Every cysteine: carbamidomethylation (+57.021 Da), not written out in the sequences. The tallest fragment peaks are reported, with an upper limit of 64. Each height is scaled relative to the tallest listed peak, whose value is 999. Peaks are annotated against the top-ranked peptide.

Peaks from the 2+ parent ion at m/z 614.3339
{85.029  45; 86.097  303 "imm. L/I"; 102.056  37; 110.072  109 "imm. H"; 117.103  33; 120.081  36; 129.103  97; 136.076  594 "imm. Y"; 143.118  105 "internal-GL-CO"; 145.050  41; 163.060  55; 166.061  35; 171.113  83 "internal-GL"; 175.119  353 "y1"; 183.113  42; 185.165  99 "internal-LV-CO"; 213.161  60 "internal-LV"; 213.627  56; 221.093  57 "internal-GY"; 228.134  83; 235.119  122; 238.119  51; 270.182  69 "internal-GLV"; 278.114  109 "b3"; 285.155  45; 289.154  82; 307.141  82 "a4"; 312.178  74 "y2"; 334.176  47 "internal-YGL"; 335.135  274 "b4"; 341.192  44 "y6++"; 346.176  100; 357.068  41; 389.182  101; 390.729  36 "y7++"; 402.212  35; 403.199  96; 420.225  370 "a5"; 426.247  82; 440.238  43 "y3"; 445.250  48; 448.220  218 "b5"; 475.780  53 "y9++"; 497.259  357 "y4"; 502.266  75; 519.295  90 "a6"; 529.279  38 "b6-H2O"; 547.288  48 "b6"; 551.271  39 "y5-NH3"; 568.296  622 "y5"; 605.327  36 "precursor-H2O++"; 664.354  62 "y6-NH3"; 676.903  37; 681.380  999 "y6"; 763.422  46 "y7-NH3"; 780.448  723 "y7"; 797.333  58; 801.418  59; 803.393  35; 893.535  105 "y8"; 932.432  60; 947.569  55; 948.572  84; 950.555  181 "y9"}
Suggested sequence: GGYGLVLAGQHR [0.99]
Molecular formula: C54H86N18O15
Theoretical neutral mass: 1226.6520 Da
Error: +1.0 ppm
Bonds covered: 9 of 11
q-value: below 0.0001
Protein match: non-specific serine/threonine protein kinase (FRAAL0051, Q0RUK5)
Residues: 24-35
Species: Frankia alni

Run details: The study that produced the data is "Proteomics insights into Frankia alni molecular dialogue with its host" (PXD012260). Taxon: Frankia alni ACN14a. The peptides result from digestion with trypsin. Run on Q Exactive.